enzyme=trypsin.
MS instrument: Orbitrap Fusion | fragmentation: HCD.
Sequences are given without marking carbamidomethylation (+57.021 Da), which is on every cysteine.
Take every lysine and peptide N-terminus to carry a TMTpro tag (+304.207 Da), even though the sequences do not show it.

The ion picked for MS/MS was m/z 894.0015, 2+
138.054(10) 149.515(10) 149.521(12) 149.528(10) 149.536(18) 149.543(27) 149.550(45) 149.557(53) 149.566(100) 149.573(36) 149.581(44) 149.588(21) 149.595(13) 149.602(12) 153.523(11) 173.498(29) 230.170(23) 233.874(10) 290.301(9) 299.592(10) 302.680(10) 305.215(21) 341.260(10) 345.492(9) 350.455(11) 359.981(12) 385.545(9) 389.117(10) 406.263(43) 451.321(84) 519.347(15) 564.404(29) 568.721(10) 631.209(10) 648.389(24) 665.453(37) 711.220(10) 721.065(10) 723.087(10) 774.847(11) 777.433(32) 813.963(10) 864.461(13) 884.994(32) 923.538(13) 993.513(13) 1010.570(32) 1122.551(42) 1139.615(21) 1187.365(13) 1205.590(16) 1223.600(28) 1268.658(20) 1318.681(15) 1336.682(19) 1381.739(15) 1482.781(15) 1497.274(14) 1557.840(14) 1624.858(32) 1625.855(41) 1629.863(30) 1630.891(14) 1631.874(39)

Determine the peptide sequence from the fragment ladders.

The precursor m/z of 894.0015 at charge 2+ translates to a neutral mass of 1785.988 Da.

y ions read from the C-terminal end; the starting point is water plus a proton (19.018):
y1 451.321: +432.303 = K(+304.21)
y2 564.404: +113.083 = L/I
y3 665.453: +101.049 = T
y5 923.538: +258.085 = a gap consistent with E + E
y6 1010.570: +87.032 = S
y7 1139.615: +129.045 = E
y8 1268.658: +129.043 = E
y9 1381.739: +113.081 = L/I
Going from the last y ion to the whole peptide (MH+): 405.26 = T with the terminal +304.21

The b series is read from the N-terminus and starts from a proton (1.007):
b1 406.263: +405.256 = T with the terminal +304.21
b2 519.347: +113.084 = L/I
b3 648.389: +129.042 = E
b4 777.433: +129.044 = E
b5 864.461: +87.028 = S
b6 993.513: +129.052 = E
b7 1122.551: +129.038 = E
b8 1223.600: +101.049 = T
b9 1336.682: +113.082 = L/I
Gap from the last b ion to MH+ - H2O: 432.30 = K(+304.21)

The peptide that matches is TIEESEETLK, with a calculated mass of 1785.986 Da. These steps cannot tell L from I.

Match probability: 0.99
What each peak is:
* 451.32 = y1 +K
* 564.40 = y2 +L
* 665.45 = y3 +T
* 923.54 = y5 +EE
* 1010.57 = y6 +S
* 1139.62 = y7 +E
* 1268.66 = y8 +E
* 1381.74 = y9 +I
* 406.26 = b1 +T
* 519.35 = b2 +I
* 648.39 = b3 +E
* 777.43 = b4 +E
* 864.46 = b5 +S
* 993.51 = b6 +E
* 1122.55 = b7 +E
* 1223.60 = b8 +T
* 1336.68 = b9 +L
* 1205.59 = b8-H2O
* 1318.68 = b9-H2O
* 884.99 = precursor-H2O++
* 305.22 = cleaved tag